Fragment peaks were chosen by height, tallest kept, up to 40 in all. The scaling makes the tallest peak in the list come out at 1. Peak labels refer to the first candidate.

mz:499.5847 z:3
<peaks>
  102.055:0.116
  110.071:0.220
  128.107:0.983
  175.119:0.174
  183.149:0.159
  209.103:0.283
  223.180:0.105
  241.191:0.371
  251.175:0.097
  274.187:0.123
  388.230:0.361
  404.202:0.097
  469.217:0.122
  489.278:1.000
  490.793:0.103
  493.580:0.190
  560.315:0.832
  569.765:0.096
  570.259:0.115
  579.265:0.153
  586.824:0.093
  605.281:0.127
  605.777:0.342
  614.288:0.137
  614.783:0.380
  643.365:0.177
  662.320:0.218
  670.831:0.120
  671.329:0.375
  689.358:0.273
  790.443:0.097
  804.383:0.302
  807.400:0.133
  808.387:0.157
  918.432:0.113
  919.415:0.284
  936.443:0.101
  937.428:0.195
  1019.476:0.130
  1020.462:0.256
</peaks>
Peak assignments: y(1) at 175.119, y(2) at 274.187, y(3) at 388.230, y(4) at 489.278, y(5) at 560.315, y(6) at 689.358, y(7) at 804.383, y(8) at 918.432, y(9) at 1019.476, y(11)++ at 614.288, y(12)++ at 670.831, b(7) at 808.387, b(8) at 937.428, b(8)++ at 469.217, y(10)-H2O++ at 569.765, y(10)-NH3++ at 570.259, y(11)-H2O++ at 605.281, y(11)-NH3++ at 605.777, y(12)-NH3++ at 662.320, precursor-H2O+++ at 493.580, int. AH at 209.103, imm(E) at 102.055, imm(H) at 110.071
First choice: (carb)-LLAHTNDEATNVR, probability 85%; something unlisted, probability 15%
Mods: carbamylation on the N-terminus; Mass error: -3.8 ppm; Share of listed intensity explained: 59%; Cleavages seen: 11 of 12; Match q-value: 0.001; Species: Caenorhabditis elegans; Precursor neutral mass: 1495.732 Da; Stretches of unproven order: A3-H4

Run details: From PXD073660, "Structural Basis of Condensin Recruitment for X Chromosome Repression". The sample was taken from Caenorhabditis elegans. Experimental condition: treatment: BS3 cross-linking; dose: 0.5 mM BS3; extract: in-gel trypsin digest of cross-linked bands. Protease for the digest: trypsin. The instrument in this experiment was Orbitrap Ascend.